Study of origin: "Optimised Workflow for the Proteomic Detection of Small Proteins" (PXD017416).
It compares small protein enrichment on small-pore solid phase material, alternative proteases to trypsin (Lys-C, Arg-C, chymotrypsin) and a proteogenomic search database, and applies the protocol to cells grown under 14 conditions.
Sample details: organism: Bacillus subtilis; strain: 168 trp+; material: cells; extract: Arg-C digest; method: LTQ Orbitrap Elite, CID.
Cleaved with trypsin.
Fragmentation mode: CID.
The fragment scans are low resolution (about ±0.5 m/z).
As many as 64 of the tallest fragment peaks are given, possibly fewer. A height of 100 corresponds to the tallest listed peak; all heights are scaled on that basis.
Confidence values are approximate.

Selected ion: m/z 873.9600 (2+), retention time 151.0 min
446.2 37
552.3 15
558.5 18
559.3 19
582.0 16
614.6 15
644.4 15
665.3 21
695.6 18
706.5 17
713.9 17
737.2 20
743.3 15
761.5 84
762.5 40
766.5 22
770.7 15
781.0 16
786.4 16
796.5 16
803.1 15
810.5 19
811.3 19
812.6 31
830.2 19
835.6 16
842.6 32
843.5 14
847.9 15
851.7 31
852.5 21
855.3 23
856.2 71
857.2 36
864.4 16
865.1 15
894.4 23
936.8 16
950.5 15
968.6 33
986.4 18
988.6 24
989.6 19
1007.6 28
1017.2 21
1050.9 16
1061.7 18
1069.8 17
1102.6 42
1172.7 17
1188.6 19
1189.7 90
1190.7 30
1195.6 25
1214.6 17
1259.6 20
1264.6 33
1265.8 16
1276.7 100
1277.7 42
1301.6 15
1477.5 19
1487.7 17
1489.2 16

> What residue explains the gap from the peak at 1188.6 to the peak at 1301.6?
The spacing of 113.0 matches leucine or isoleucine (L/I), whose residue mass is 113.1.

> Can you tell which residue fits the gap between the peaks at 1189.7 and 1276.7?
Gap: 87.0 | Match: serine (S) | Residue mass: 87.0

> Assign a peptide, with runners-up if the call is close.
* ELDLSSNNISDISVLK - almost certain

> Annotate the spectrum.
446.2 y_4, 559.3 y_5, 695.6 y_13(2+), 761.5 y_7, 762.5 y_7+i, 865.1 parent-H2O(2+), 986.4 b_9, 988.6 y_9, 989.6 y_9+i, 1102.6 y_10, 1172.7 y_11-NH3, 1188.6 b_11, 1189.7 y_11, 1190.7 y_11+i, 1276.7 y_12, 1277.7 y_12+i, 1301.6 b_12, 1487.7 b_14

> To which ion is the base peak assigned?
The peak at m/z 1276.7 is y_12: the last 12 residues (SSNNISDISVLK), charge 1+.

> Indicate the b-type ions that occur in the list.
b9, b11, b12 and b14.